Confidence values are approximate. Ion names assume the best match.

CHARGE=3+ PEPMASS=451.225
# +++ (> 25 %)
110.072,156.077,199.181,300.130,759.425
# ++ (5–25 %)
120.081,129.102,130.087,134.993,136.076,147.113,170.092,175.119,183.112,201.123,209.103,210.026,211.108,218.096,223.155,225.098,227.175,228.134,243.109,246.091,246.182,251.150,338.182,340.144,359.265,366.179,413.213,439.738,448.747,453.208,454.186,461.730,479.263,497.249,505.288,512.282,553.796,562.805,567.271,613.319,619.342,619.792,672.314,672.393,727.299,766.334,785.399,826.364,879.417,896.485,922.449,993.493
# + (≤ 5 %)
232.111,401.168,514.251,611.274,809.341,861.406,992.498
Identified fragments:
imm H 110.072
y_1 156.077
y_3 300.130
y_7 785.399
y_8++ 461.730
y_11++ 619.792
y_4 413.213
y_6 672.314
b_2 228.134
HL internal 251.150
NM internal 246.091
y_2 243.109
y_2-H2O 225.098
y_8 922.449
y_9++ 497.249
MAH internal 340.144
AH internal 209.103
NMAH internal 454.186
HL-CO internal 223.155
b_5 567.271
NM-CO internal 218.096
b_2-NH3 211.108
y_9 993.493
y_5 512.282
y_11-NH3++ 611.274
Suggested sequence: INMAHLC[+57.0215]VIGSH (high)
Modified residues: carbamidomethylation on C7
Chemical formula: C57H94N18O16S2
Calculated monoisotopic mass: 1350.6537 Da
Bonds covered: 11 of 11
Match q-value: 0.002
Order not fixed by the main ion series: none

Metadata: The analysed material came from Sus scrofa domesticus. The sample: material: cerebellar synaptosome AMPA receptor complexes; treatment: GluA4 nanobody (Nb74) pull-down. The digest was prepared with trypsin. The peptide ions were fragmented by HCD; the mass spectrometer was Q Exactive Plus.